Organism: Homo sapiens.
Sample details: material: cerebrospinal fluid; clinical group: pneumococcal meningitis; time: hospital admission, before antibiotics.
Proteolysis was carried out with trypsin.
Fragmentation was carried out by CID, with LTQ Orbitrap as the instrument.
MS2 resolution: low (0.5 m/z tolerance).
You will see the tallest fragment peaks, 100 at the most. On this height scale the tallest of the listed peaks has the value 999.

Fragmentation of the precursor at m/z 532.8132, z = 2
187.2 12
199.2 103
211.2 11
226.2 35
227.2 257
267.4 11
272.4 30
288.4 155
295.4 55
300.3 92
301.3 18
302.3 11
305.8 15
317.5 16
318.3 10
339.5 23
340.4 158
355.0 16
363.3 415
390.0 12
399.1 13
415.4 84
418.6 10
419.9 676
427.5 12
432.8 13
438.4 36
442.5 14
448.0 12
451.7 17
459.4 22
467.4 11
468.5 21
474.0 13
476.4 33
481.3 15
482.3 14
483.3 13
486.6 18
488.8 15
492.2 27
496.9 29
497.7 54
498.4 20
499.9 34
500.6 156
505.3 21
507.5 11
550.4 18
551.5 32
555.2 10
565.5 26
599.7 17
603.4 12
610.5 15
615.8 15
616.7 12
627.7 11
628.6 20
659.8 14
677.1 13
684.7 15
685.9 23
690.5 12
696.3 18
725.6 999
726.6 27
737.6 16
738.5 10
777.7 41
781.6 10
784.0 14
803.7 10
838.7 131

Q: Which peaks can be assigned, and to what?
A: y2+ = 288.4 | y4+ = 500.6 | y6+ = 725.6 | y6++ = 363.3 | y7+ = 838.7 | y7++ = 419.9 | y8++ = 476.4 | b2+ = 227.2 | b3+ = 340.4 | b5+ = 565.5 | b7+ = 777.7 | a2+ = 199.2 | y6+ isotope = 726.6

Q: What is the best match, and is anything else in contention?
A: LLLPQPDLR
How sure: 99%